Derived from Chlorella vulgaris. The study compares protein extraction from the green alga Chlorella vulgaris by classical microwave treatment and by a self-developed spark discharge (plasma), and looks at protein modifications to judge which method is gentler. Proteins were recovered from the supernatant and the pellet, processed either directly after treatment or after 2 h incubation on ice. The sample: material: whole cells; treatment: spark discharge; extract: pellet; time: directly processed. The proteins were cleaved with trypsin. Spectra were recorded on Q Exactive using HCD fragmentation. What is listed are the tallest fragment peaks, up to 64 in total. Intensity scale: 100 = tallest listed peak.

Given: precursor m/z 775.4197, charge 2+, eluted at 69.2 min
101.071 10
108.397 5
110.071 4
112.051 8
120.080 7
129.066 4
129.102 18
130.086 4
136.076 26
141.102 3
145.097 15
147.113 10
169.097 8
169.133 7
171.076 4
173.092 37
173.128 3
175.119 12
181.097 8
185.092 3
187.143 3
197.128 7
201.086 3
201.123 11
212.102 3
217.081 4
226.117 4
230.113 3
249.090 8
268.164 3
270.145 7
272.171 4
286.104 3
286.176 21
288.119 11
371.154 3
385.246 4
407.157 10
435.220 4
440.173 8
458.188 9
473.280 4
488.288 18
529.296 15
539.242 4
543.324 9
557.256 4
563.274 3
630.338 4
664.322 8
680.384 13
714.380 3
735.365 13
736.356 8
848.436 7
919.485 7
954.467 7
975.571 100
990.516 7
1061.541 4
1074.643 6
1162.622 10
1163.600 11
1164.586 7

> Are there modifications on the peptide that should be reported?
No.

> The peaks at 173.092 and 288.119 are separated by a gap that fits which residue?
A difference of 115.027 is observed; it matches aspartate (D), residue mass 115.027.

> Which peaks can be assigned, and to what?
{"y1": 175.119, "y2": 272.171, "y5": 543.324, "y6": 680.384, "y9": 975.571, "y9++": 488.288, "y10": 1074.643, "b2": 173.092, "b3": 288.119, "b4-H2O": 371.154, "b5-H2O": 458.188, "b6-H2O": 557.256, "a2": 145.097, "internal AP-CO": 141.102, "internal AP": 169.097, "internal VP-CO": 169.133, "internal VT-CO": 173.128, "internal VP": 197.128, "internal VT": 201.123, "internal DT": 217.081, "internal TAP": 270.145, "Imm-H": 110.071}

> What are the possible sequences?
TADTSVPVVHVTAPR
Assignment confidence: 0.99
Looks chimeric with: TALVTAAAIATQNSSK (2+, m/z 773.92): y1 147.113, b3 286.176, b4 385.246, y4 435.220, y5 563.274, y6 664.322, y7 735.365, y9 919.485, y10 990.516